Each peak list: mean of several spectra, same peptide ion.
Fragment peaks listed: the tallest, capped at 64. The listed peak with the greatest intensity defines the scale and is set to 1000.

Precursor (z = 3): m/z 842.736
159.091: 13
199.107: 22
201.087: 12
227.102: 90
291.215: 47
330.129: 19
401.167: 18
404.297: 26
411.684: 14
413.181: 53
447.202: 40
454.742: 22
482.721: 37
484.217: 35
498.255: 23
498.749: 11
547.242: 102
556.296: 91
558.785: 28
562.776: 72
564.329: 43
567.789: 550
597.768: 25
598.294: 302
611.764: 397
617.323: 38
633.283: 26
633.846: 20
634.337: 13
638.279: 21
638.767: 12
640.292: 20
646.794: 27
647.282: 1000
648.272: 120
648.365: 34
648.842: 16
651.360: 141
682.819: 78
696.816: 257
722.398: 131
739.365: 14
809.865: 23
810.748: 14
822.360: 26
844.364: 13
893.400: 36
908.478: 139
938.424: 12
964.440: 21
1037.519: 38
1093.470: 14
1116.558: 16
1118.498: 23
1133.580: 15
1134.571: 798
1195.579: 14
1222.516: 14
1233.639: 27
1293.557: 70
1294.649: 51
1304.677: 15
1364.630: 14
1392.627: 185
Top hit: [+144.1021]-DRAS[+79.9663]PAAAEEAVPEWASC[+57.0215]LK[+144.1021]
ID confidence: secure
Competing matches: none in contention
Molecular formula: C100[13C]6H169N28[15N]2O37PS; Calculated monoisotopic mass: 2525.1865 Da; Bond coverage: 14 of 19
What each peak is: 159.091: immonium W, 199.107: internal PE-CO, 201.087: internal AE, 227.102: internal PE, 291.215: y1, 330.129: internal AEE, 401.167: internal AAEE, 404.297: y2, 411.684: b6²⁺, 413.181: internal PEW, 447.202: b7²⁺, 454.742: y6²⁺, 482.721: b8²⁺, 484.217: internal PEWA, 498.255: b9-H3PO4²⁺, 498.749: b9-H3PO4²⁺ M+1, 547.242: b9²⁺, 556.296: b4-H3PO4, 558.785: y8-H2O²⁺, 562.776: b10-H3PO4²⁺, 564.329: y3, 567.789: y8²⁺, 598.294: b11-H3PO4²⁺, 611.764: b10²⁺, 617.323: y9²⁺, 634.337: y4-NH3, 638.279: b11-H2O²⁺, 638.767: b11-NH3²⁺, 647.282: b11²⁺, 651.360: y4, 696.816: b12²⁺, 722.398: y5, 809.865: b14²⁺, 822.360: b6, 893.400: b7, 908.478: y6, 938.424: b16²⁺, 964.440: b8, 1037.519: y7, 1093.470: b9, 1116.558: y8-H2O, 1118.498: b19²⁺, 1134.571: y8, 1195.579: b11-H3PO4, 1222.516: b10, 1233.639: y9, 1293.557: b11, 1294.649: b12-H3PO4, 1304.677: y10, 1364.630: a12, 1392.627: b12

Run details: Taxon: Mus musculus. Fragmentation was done with HCD.